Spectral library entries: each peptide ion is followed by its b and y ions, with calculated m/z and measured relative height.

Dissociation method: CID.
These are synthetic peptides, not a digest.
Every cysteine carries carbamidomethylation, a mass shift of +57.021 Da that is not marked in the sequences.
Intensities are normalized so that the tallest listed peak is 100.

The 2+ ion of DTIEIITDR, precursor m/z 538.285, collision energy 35
175.119	3	y_1
217.082	10	b_2
252.642	1	y_4^2+
290.146	20	y_2
309.184	1	y_5^2+
330.166	10	b_3
373.706	2	y_6^2+
391.194	66	y_3
430.248	37	y_7^2+
459.209	40	b_4
480.772	1	y_8^2+
504.278	100	y_4
572.293	48	b_5
617.362	60	y_5
685.377	35	b_6
746.404	77	y_6
786.424	14	b_7
859.488	26	y_7
901.451	1	b_8

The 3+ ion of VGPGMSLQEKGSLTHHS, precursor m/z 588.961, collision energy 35
241.111	1	y_4^2+
243.109	6	y_2
254.150	2	b_3
297.653	1	y_5^2+
311.171	4	b_4
341.169	3	y_6^2+
369.680	6	y_7^2+
380.168	1	y_3
433.728	9	y_8^2+
442.212	17	b_5
481.215	12	y_4
498.249	8	y_9^2+
514.266	14	b_10^2+
529.244	11	b_6
542.776	34	b_11^2+
562.278	12	y_10^2+
594.299	2	y_5
618.820	8	y_11^2+
642.328	5	b_7
642.834	5	b_13^2+
662.336	52	y_12^2+
681.331	3	y_6
693.358	2	b_14^2+
727.856	14	y_13^2+
738.353	16	y_7
756.367	43	y_14^2+
761.888	16	b_15^2+
770.387	8	b_8
804.894	100	y_15^2+
830.417	7	b_16^2+
833.404	90	y_16^2+
866.448	1	y_8
899.429	5	b_9
995.490	1	y_9
1027.524	1	b_10
1171.578	1	b_12
1284.662	1	b_13
1385.709	1	b_14

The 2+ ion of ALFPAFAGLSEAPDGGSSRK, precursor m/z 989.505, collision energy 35
303.214	1	y_2
390.246	2	y_3
429.250	1	b_4
477.278	2	y_4
500.287	2	b_5
502.244	4	y_10^2+
534.299	3	y_5
591.321	30	y_6
602.302	5	y_12^2+
630.813	2	y_13^2+
647.355	7	b_6
666.331	3	y_14^2+
706.348	4	y_7
718.392	7	b_7
739.865	5	y_15^2+
775.384	3	y_16^2+
775.414	3	b_8
803.401	35	y_8
823.910	100	y_17^2+
874.438	28	y_9
888.498	9	b_9
897.444	33	y_18^2+
916.452	7	b_19^2+
975.530	8	b_10
1003.480	10	y_10
1090.512	29	y_11
1104.572	2	b_11
1175.609	8	b_12
1203.596	10	y_12
1260.618	31	y_13
1331.655	17	y_14
1387.689	8	b_14
1444.711	1	b_15
1478.723	4	y_15
1501.732	4	b_16
1549.760	3	y_16
1588.764	2	b_17
1646.813	14	y_17
1793.882	1	y_18
1831.897	2	b_19

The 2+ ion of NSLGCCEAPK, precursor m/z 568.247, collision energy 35
202.082	8	b_2
244.166	18	y_2
315.166	31	b_3
315.203	31	y_3
372.188	4	b_4
411.168	1	y_7^2+
444.245	3	y_4
467.710	27	y_8^2+
511.226	8	y_9^2+
532.218	2	b_5
604.276	9	y_5
692.249	1	b_6
764.307	15	y_6
821.292	100	b_7
821.328	100	y_7
892.329	15	b_8
934.412	32	y_8
989.382	2	b_9
1021.444	1	y_9

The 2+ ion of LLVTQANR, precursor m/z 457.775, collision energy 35
175.119	2	y_1
227.175	50	b_2
244.632	1	y_4^2+
289.162	6	y_2
295.156	1	y_5^2+
326.244	22	b_3
344.690	19	y_6^2+
360.199	17	y_3
401.233	4	y_7^2+
427.292	9	b_4
488.258	16	y_4
555.350	9	b_5
589.305	66	y_5
626.387	3	b_6
688.374	100	y_6
740.430	2	b_7
801.458	3	y_7

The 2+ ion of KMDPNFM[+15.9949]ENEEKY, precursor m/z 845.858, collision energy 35
260.143	2	b_2
310.176	7	y_2
367.171	1	b_6^2+
375.170	50	b_3
406.177	1	y_6^2+
439.219	6	y_3
472.222	1	b_4
505.210	1	b_8^2+
553.229	1	y_8^2+
562.231	1	b_9^2+
568.261	3	y_4
586.265	5	b_5
610.250	1	y_9^2+
626.752	5	b_10^2+
658.777	11	y_10^2+
682.304	13	y_5
691.274	5	b_11^2+
716.290	6	y_11^2+
733.334	13	b_6
755.321	25	b_12^2+
781.811	6	y_12^2+
811.347	5	y_6
880.369	7	b_7
958.382	6	y_7
1009.412	11	b_8
1105.451	6	y_8
1123.455	7	b_9
1219.494	2	y_9
1252.497	45	b_10
1316.546	100	y_10
1381.540	44	b_11
1431.573	10	y_11
1509.635	1	b_12
1562.614	8	y_12

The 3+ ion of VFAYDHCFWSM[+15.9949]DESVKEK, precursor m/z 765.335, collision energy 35
247.144	25	b_2
252.163	1	y_4^2+
276.155	7	y_2
318.181	12	b_3
360.200	4	y_6^2+
367.169	2	b_6^2+
404.250	10	y_3
447.184	2	b_7^2+
481.245	4	b_4
491.232	6	y_8^2+
503.319	11	y_4
520.718	5	b_8^2+
534.747	21	y_9^2+
590.351	18	y_5
596.271	13	b_5
613.758	7	b_9^2+
627.787	17	y_10^2+
657.274	13	b_10^2+
701.321	18	y_11^2+
719.393	19	y_6
733.330	50	b_6
781.337	4	y_12^2+
788.305	8	b_12^2+
834.420	14	y_7
849.866	21	y_13^2+
893.361	7	b_7
896.343	5	b_14^2+
907.380	41	y_14^2+
945.877	4	b_15^2+
981.456	15	y_8
988.911	100	y_15^2+
1009.924	1	b_16^2+
1040.429	14	b_8
1068.488	18	y_9
1074.446	23	b_17^2+
1097.964	8	y_17^2+
1226.509	11	b_9
1254.567	4	y_10
1313.541	4	b_10
1401.635	3	y_11
1460.576	1	b_11
1561.666	1	y_12
1575.603	1	b_12
1704.646	1	b_13
1890.746	1	b_15